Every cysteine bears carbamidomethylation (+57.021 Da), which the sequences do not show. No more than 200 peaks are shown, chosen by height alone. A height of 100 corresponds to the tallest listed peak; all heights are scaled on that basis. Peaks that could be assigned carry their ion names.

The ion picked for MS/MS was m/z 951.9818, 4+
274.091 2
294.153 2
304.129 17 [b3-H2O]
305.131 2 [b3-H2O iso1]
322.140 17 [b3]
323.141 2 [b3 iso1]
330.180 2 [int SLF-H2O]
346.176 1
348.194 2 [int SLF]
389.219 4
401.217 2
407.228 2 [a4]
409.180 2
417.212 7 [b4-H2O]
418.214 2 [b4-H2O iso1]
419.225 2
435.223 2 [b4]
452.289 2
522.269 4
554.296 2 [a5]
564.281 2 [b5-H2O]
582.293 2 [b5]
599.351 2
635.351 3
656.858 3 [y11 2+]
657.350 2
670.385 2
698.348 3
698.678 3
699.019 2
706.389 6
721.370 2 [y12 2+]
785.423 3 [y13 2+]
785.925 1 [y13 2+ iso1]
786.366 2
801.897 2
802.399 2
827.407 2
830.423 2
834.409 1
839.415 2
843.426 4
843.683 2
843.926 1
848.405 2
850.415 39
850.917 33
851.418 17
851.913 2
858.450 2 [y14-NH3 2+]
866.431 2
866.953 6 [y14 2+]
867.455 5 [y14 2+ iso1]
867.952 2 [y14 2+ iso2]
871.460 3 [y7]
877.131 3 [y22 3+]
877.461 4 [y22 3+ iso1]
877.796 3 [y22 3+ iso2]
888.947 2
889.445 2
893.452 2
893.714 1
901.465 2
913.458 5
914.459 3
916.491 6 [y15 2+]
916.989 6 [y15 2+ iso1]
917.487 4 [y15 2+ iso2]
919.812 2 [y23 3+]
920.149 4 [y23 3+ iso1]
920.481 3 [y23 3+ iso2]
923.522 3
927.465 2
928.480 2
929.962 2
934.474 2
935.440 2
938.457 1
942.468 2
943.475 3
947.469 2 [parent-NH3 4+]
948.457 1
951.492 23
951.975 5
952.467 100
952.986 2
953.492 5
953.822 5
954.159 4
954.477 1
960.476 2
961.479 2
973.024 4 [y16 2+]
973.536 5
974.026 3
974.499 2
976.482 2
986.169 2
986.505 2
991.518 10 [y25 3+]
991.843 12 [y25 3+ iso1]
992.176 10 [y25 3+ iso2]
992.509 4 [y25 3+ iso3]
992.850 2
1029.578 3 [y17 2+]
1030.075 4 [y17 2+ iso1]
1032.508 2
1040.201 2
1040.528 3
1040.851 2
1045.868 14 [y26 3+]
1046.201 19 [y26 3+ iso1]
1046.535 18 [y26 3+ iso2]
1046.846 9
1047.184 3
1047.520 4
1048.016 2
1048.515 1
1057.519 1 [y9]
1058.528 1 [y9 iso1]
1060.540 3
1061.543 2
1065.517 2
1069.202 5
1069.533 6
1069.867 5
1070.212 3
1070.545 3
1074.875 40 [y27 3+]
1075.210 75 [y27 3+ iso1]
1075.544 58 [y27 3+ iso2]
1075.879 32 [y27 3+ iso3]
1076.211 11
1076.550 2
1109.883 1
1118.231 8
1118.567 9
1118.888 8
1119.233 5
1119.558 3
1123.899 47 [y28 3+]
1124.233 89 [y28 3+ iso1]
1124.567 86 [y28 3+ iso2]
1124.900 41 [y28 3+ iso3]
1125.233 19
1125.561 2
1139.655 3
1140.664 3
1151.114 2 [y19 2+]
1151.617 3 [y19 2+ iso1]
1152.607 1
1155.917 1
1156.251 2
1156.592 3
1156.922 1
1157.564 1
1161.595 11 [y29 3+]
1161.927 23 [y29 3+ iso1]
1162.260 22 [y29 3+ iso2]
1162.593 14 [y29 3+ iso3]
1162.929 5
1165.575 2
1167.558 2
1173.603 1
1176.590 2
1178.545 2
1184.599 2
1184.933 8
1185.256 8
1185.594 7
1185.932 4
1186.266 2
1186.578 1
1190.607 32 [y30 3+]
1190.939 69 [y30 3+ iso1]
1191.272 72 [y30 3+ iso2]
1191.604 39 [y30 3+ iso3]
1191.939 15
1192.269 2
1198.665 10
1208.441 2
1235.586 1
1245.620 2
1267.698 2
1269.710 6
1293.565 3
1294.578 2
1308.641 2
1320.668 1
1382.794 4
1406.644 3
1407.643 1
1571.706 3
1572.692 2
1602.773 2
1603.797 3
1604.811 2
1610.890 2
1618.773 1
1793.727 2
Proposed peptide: AYSLFSYNTQGRDNELLVYKERVGEYSLYIGR selected as M+1
Probability correct: 80%
Could also be: AYSLFSYN(deam)TQGRDNELLVYKERVGEYSLYIGR [5%]
The extra dalton could be deamidation or an isotope peak.
Protein match: Serum amyloid P-component (APCS, P02743)
Species: Homo sapiens
Measured neutral mass: 3803.898 Da (M+1 peak)

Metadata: The biological source of the sample is Homo sapiens. Sample conditions: material: lung tissue; clinical group: lung adenocarcinoma tumor; method: nanoLC-MS/MS, Q Exactive Plus, data-dependent, label-free. Proteolysis was carried out with trypsin. Fragmentation method: HCD.